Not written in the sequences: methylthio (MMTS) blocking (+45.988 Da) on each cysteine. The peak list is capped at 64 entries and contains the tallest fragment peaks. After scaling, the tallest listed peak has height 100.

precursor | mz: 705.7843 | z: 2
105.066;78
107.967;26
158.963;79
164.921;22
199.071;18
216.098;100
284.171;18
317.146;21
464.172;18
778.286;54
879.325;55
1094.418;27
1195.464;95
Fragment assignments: y2 +HK at 284.17, y6 at 778.29, y7 +T at 879.33, y9 +SQ at 1094.42, y10 +T at 1195.46, b2 +SQ at 216.10, b3 +T at 317.15, b2-NH3 at 199.07
Peptide: SQTSQTCSEEHK [0.90]
Mods: only the fixed ones | Elemental formula: C53H87N17O24S2 | Calculated monoisotopic mass: 1409.5551 Da | Explained intensity: 63% | Protein's organism: Saccharomyces cerevisiae | Observed mass: 1409.554 Da

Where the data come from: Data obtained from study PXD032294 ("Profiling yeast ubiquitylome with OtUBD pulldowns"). Sample: Saccharomyces cerevisiae. Recorded for this sample: material: whole cell lysate, affinity pulldown eluate; medium: YPD; time: mid-exponential phase. Protein cleavage by trypsin. Which instrument? Q Exactive.